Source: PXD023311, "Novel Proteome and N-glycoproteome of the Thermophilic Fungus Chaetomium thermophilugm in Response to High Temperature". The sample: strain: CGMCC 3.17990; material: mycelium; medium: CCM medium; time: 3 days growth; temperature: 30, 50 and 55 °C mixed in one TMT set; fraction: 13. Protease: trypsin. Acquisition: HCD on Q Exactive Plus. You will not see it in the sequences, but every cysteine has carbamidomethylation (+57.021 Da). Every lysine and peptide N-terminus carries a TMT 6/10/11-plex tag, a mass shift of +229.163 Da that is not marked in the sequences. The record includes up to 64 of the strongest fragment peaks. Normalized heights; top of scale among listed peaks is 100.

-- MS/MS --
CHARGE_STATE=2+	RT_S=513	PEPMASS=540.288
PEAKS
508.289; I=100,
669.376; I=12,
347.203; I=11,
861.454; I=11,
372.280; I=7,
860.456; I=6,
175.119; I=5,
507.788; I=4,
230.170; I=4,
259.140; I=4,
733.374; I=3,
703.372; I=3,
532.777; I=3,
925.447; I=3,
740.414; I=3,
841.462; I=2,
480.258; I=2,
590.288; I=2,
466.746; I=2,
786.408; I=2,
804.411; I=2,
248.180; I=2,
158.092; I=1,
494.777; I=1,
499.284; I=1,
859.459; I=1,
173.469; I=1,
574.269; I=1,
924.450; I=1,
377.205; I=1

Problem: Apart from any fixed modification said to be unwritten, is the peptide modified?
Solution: Yes. What should be reported: oxidation on M1.

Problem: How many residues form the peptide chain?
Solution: Peptide length = 8 residues.

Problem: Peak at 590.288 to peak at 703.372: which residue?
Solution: Delta = 113.084; match: leucine or isoleucine (L/I) (residue mass 113.084).

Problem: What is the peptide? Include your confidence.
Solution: M(+15.99)IAGDATR
Probability correct: 99%

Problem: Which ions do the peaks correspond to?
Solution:
- 508.289: p-CH4SO 2+
- 669.376: b5-CH4SO
- 347.203: y3
- 175.119: y1
- 230.170: tag ion
- 259.140: y2-NH3
- 733.374: b5
- 703.372: y7
- 740.414: b6-CH4SO
- 841.462: b7-CH4SO
- 590.288: y6
- 786.408: b6-H2O
- 804.411: b6
- 158.092: y1-NH3
- 377.205: b1